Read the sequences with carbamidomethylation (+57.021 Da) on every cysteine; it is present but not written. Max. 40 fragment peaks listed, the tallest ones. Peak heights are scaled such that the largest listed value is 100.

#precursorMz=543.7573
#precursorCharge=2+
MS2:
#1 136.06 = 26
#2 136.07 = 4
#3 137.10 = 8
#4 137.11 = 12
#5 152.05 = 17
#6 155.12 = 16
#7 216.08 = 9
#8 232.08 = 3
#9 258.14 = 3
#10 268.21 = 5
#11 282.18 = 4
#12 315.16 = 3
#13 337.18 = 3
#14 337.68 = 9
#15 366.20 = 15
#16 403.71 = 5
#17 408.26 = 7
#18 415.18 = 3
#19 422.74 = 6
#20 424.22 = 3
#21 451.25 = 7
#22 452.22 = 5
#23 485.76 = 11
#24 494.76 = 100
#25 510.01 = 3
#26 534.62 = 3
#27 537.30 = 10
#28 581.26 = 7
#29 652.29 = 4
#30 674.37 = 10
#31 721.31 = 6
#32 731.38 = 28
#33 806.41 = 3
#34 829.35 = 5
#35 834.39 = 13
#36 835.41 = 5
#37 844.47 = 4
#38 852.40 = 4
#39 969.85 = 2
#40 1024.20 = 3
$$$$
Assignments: precursor-H3PO4^2 (494.76) | y7-H3PO4 (731.38) | y1 (155.12) | y7-H3PO4^2 (366.20) | b9-H3PO4 (834.39) | y1-H2O (137.11) | y6-H3PO4 (674.37) | y5-H3PO4 (537.30) | y6-H3PO4^2 (337.68) | y4-H3PO4 (408.26) | b6 (581.26) | y9-H3PO4^2 (451.25) | b8-H3PO4 (721.31) | y8-H3PO4^2 (422.74) | b9-H3PO4 iso1 (835.41) | y7 (829.35) | b5 (452.22) | y2 (268.21) | y8-H3PO4 (844.47) | b7 (652.29) | b3 (258.14) | y7^2 (415.18) | b4 (315.16) | a5 (424.22)
Proposed peptides:
1. SGIGHEAS[Phospho]LK[Label:13C(6)15N(2)] (secure, 99%)
Molecular formula: C36[13C]6H72N11[15N]2O18P; Error: +0.2 ppm; Share of listed intensity explained: 73%; Backbone bonds with an ion: 7 of 9; Protein: G patch domain-containing protein 11 (GPATCH11, Q8N954); Observed mass: 1085.500 Da

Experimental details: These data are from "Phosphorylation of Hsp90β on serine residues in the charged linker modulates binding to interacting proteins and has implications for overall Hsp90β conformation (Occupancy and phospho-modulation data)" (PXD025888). The sample under study is from Homo sapiens. The mass spectrometer was Orbitrap Fusion.